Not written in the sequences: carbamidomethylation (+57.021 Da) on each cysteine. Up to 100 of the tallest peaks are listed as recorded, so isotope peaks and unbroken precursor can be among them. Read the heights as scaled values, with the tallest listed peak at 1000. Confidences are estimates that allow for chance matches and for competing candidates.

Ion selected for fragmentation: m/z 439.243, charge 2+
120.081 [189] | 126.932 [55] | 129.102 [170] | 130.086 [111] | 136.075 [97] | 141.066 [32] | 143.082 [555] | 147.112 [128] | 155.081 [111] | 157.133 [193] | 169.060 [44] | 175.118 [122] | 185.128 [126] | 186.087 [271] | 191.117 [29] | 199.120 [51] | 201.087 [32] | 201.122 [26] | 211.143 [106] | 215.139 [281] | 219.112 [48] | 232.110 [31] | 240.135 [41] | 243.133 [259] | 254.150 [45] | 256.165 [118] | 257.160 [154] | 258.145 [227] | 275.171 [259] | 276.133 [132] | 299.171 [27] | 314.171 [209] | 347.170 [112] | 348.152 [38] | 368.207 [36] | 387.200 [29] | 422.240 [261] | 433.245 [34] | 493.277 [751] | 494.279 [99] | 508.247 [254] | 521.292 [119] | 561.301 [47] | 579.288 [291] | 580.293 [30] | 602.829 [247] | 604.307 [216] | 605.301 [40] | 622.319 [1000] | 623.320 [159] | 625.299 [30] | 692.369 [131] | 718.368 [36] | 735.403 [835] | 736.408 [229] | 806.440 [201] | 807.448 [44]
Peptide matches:
- AALEAFQK: 99%
Calculated monoisotopic mass: 876.4705 Da
Backbone bonds with an ion: 7 of 7
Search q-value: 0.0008
Peak assignments:
  622.32 y_5
  735.40 y_6
  493.28 y_4
  143.08 b_2
  215.14 int(LE-CO)
  422.24 y_3
  275.17 y_2
  243.13 int(LE)
  736.41 y_6+i
  258.15 y_2-NH3
  604.31 y_5-H2O
  314.17 int(ALE)
  806.44 y_7
  157.13 int(AL-CO)
  120.08 imm(F)
  129.10 y_1-H2O
  623.32 y_5+i
  257.16 y_2-H2O
  276.13 int(FQ)
  147.11 y_1
  185.13 int(AL)
  256.17 b_3
  347.17 int(AFQ)
  130.09 y_1-NH3
  494.28 y_4+i
  219.11 int(AF)
  807.45 y_7+i
  348.15 int(EAF)
  368.21 y_6^2
  201.09 int(EA)
  191.12 int(AF-CO)

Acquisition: The digest was prepared with trypsin. The fragmentation method was HCD.